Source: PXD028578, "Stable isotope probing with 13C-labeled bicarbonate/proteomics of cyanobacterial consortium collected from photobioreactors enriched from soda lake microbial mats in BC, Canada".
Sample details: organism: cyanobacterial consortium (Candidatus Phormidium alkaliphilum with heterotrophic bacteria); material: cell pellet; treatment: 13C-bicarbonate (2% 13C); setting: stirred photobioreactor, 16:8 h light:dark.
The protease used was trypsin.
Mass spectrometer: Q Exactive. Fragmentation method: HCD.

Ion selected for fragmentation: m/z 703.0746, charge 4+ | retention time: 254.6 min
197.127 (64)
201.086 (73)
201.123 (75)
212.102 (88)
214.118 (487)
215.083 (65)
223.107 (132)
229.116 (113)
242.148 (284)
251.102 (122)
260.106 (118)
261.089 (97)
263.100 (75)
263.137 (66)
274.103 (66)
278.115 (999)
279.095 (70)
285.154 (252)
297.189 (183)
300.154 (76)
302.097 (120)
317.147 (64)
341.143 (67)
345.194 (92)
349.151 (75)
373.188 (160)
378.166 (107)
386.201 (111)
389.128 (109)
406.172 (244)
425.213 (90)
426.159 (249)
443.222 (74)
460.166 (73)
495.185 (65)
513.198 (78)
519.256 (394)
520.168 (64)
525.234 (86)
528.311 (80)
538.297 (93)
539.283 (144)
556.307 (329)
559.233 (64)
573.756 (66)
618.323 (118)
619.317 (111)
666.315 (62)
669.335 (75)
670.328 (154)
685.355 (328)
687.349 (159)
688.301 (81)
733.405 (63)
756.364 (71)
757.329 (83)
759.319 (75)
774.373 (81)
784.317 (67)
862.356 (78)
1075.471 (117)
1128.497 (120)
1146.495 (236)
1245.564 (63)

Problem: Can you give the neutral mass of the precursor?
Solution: The calculation (m/z − 1.00728) × 4 returns 2808.269 Da.

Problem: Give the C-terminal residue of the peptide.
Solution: Q, glutamine.

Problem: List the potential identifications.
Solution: NVATGLMSADDAVEAASYFDYVIGAMQ
Assignment confidence: 0.99

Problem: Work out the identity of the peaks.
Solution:
201.086 internal EA
201.123 internal VE-CO
214.118 b2
223.107 internal SY-CO
229.116 internal VE
242.148 internal IGA
251.102 internal SY
260.106 y2-H2O
261.089 y2-NH3
263.100 internal FD
263.137 internal YV
274.103 internal SAD
278.115 y2
279.095 internal DY
285.154 b3
300.154 internal AVE
302.097 internal ADD
349.151 y3
373.188 internal IGAM
378.166 internal DYV
386.201 b4
389.128 internal SADD
406.172 y4
425.213 b5-H2O
443.222 b5
513.198 internal SYFD
519.256 y5
525.234 internal FDYV
528.311 a6
538.297 b6-H2O
539.283 b6-NH3
556.307 b6
618.323 y6
669.335 b7-H2O
687.349 b7
756.364 b8-H2O
774.373 b8
1075.471 b11
1128.497 b12-H2O
1146.495 b12
1245.564 b13

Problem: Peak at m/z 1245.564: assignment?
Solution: The peak at m/z 1245.564 comes from b13, that is, the first 13 residues (NVATGLMSADDAV), charge 1+.

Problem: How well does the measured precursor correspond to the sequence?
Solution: The calculated m/z comes out at 703.0728, for an error of +2.5 ppm.

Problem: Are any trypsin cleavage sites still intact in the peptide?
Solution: It has none.

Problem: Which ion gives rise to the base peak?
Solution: The ion y2 gives the peak at m/z 278.115; it corresponds to the last 2 residues (MQ), charge 1+.